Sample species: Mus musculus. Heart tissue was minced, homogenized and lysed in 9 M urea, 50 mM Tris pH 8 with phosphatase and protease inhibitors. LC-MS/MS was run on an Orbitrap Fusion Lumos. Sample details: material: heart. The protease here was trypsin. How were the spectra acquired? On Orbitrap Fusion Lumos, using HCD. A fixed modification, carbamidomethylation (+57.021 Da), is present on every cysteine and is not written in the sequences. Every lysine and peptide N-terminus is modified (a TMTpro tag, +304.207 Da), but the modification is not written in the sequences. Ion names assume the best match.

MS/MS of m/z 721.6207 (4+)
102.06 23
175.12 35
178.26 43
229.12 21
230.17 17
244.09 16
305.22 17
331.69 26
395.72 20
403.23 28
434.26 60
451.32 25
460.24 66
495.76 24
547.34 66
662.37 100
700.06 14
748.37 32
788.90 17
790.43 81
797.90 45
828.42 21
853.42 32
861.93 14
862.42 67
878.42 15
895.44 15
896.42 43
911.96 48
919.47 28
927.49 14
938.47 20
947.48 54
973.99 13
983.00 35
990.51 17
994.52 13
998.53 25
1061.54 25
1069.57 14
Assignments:
175.12  y(1)+
403.23  y(3)+
896.42  y(7)+
748.37  y(12)++
797.90  y(13)++
862.42  y(14)++
911.96  y(15)++
947.48  y(16)++
983.00  y(17)++
434.26  b(1)+
547.34  b(2)+
662.37  b(3)+
790.43  b(4)+
919.47  b(5)+
990.51  b(6)+
1061.54  b(7)+
994.52  b(15)++
878.42  y(7)-H2O+
788.90  y(13)-H2O++
853.42  y(14)-H2O++
938.47  y(16)-H2O++
973.99  y(17)-H2O++
229.12  internal ID
244.09  internal DQ
102.06  immonium E
305.22  tag ion
Top hit: EIDQEAAVEVSQLRDPQH[Oxidation]DLDR - doubtful, 35%; else EIDQEAAVEVSQLRDP[Oxidation]QHDLDR - doubtful, 35%
The site of the modification is ambiguous.